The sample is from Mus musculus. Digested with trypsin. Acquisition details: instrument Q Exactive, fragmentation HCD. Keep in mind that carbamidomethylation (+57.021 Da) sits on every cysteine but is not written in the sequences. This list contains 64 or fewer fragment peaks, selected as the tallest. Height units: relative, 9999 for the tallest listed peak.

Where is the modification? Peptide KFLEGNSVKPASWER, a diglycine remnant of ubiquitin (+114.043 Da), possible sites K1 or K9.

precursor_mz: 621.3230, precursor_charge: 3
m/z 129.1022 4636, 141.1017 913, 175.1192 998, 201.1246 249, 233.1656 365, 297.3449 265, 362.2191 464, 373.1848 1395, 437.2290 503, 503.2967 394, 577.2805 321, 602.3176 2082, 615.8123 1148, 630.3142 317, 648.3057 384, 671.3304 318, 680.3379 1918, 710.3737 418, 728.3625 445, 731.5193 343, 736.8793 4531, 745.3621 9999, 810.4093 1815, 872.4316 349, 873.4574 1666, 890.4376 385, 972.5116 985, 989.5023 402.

The site that agrees with y12^2 at 680.3379, y13^2 at 736.8793 and y14^2 at 810.4093 is K1 and not K9. K1 carries the modification: K(gg)FLEGNSVKPASWER.

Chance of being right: 0.99
What each peak is: y1 175.1192; a2 362.2191; y6^2 373.1848; y7^2 437.2290; b3 503.2967; y4 577.2805; y11^2 615.8123; y5 648.3057; y12-H2O^2 671.3304; y12^2 680.3379; y13-NH3^2 728.3625; y13^2 736.8793; y6 745.3621; y14^2 810.4093; b7-H2O 872.4316; y7 873.4574; b7 890.4376; y8 972.5116; b8 989.5023